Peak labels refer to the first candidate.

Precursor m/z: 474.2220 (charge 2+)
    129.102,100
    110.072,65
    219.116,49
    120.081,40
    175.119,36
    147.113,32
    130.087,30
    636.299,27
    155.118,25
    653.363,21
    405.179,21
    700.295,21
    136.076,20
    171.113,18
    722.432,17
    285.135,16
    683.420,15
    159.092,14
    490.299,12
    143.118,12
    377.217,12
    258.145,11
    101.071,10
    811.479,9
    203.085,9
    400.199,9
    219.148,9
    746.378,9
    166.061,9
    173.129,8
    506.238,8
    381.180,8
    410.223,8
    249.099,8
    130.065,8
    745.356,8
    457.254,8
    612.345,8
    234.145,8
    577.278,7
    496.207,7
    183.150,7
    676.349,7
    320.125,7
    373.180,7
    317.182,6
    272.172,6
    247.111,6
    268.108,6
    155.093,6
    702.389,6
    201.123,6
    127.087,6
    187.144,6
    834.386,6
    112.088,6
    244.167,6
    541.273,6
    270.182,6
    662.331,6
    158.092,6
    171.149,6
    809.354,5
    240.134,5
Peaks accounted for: 112.088 [immonium R-NH3]; 136.076 [immonium Y]; 158.092 [y1-NH3]; 175.119 [y1]; 377.217 [y3]; 490.299 [y4]; 653.363 [y5]
Peptide call: M(ox)M(ox)YLTTR, fairly high
PTMs: oxidation on M1 and oxidation on M2
Elemental formula: C39H66N10O13S2
Backbone bonds with an ion: 4 of 6
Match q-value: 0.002
Source protein: Protein PALS2 (PALS2, Q9NZW5)
Organism: Homo sapiens
Measured neutral mass: 946.429 Da
Order taken from the database: none

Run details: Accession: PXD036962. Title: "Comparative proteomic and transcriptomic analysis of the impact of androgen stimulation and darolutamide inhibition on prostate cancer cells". Sampled organism(s): Homo sapiens. Recorded for this sample: strain: VCaP; material: prostate cancer cell line. Proteins were digested with trypsin. Instrument and fragmentation method: Q Exactive Plus, HCD.